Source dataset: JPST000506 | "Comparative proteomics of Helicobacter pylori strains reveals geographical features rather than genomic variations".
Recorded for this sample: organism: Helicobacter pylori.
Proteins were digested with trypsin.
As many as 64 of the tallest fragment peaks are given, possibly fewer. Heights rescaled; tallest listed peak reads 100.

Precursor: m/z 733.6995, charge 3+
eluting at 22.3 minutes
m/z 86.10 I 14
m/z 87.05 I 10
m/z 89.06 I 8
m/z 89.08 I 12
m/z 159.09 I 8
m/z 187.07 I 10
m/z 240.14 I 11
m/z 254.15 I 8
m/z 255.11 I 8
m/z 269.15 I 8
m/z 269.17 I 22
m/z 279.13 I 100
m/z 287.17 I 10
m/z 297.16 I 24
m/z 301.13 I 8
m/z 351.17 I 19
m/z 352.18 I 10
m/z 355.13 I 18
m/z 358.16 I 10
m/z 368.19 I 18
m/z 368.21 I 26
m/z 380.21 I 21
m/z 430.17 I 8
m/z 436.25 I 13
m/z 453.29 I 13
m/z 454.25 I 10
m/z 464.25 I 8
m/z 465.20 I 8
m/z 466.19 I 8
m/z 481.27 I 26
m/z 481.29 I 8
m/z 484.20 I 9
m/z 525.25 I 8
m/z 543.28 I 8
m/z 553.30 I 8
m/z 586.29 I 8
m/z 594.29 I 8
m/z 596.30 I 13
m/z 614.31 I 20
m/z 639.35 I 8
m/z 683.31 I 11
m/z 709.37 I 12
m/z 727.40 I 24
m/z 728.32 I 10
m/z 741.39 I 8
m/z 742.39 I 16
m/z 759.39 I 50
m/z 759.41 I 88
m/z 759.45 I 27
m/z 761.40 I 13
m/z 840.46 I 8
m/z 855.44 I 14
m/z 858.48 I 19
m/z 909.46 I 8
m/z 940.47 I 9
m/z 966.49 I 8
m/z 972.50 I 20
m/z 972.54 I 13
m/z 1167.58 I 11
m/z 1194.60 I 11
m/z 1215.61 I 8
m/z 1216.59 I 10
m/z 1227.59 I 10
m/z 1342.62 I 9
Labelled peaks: immonium W = 159.09; y2 = 279.13; b4-H2O = 297.16; int WN = 301.13; b5-H2O = 368.19; y6++ = 380.21; b7-H2O = 596.30; b7 = 614.31; b8-H2O = 709.37; b8 = 727.40; y6-NH3 = 742.39; y6 = 759.41; b9 = 855.44; y7 = 858.48; b10-H2O = 966.49; y10 = 1215.61; b12 = 1227.59
Suggested sequence: GGSIADIIQEGWNVPNRIPY
How sure: fairly high
Modified residues: none; Formula: C99H151N27O30; Theoretical neutral mass: 2198.1120 Da; Precursor error: -16.1 ppm; Explained intensity: 41%; Backbone bonds with an ion: 8 of 19; From protein: Bifunctional DNA-directed RNA polymerase subunit beta-beta' (rpoBC, O25806); Precursor neutral mass: 2198.077 Da; Termini: one end was not made by the enzyme; Order taken from the database: G1-I7, G11-W12, P15-I18, P19-Y20